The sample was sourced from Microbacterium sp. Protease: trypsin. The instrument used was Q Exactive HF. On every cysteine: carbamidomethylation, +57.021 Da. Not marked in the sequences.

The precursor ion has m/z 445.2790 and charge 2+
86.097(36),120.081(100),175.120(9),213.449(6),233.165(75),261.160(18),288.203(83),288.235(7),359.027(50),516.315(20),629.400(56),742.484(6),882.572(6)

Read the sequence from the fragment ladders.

Precursor (2+) at m/z 445.2790: neutral mass 888.543 Da.

y ions read from the C-terminal end; the starting point is water plus a proton (19.018):
y1 175.120: +156.102 = R
y2 288.203: +113.083 = L/I
y4 516.315: +228.112 = possibly D + L/I, or E + V, or M + P (order not shown)
y5 629.400: +113.085 = L/I
y6 742.484: +113.084 = L/I
Interval from the last y ion to the full peptide (MH+): 147.07 = F

Combined: FLL{228.112}LR. These steps give only the mass of each gap. Each L may be isoleucine.

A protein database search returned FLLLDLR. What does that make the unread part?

LD accounts for the 228.112 gap (calc. 228.111).
Calculated mass 888.543 Da; observed 888.543 Da.

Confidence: 0.99
Peak identities: {"120.081": "immonium F", "288.203": "y2", "233.165": "a2", "629.400": "y5", "86.097": "immonium L/I", "516.315": "y4", "261.160": "b2", "175.120": "y1", "742.484": "y6"}